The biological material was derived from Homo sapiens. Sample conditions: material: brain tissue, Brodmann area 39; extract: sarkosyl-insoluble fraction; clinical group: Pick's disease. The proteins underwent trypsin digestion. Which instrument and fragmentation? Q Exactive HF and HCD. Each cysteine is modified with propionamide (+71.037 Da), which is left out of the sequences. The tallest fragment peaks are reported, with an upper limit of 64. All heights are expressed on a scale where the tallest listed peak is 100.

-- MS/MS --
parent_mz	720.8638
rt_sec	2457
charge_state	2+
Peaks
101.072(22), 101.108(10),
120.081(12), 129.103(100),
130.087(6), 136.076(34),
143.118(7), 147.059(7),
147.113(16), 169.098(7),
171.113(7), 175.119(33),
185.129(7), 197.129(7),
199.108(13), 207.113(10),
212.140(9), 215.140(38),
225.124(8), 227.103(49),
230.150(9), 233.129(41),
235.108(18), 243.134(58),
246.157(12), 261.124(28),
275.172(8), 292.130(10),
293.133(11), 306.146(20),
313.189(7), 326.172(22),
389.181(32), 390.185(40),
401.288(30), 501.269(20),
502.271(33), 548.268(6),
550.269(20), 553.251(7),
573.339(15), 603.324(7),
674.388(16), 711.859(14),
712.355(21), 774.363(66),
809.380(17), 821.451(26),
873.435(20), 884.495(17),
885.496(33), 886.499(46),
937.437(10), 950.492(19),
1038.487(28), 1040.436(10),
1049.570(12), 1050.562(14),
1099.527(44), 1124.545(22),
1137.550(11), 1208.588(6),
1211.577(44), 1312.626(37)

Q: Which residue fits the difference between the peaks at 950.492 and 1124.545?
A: A difference of 174.053 is observed; it matches cysteine (C) with propionamide, residue mass 174.046.

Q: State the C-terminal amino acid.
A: Arginine (R)

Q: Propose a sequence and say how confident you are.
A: KTSCEFTGDILR, probability 99%

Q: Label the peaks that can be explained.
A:
y1 175.119
y3 401.288
y5 573.339
y6 674.388
y7 821.451
y8 950.492
y9 1124.545
y10 1211.577
y11 1312.626
b2 230.150
b9 1040.436
b2-H2O 212.140
a1 101.108
precursor-H2O^2+ 711.859
precursor-NH3^2+ 712.355
F immonium 120.081
Likely interfering peptide: YAAVTQFEATDAR (2+), giving b2 235.108, y2 246.157, b3 306.146, y7 809.380, y8 937.437, y9 1038.487, y10 1137.550, y11 1208.588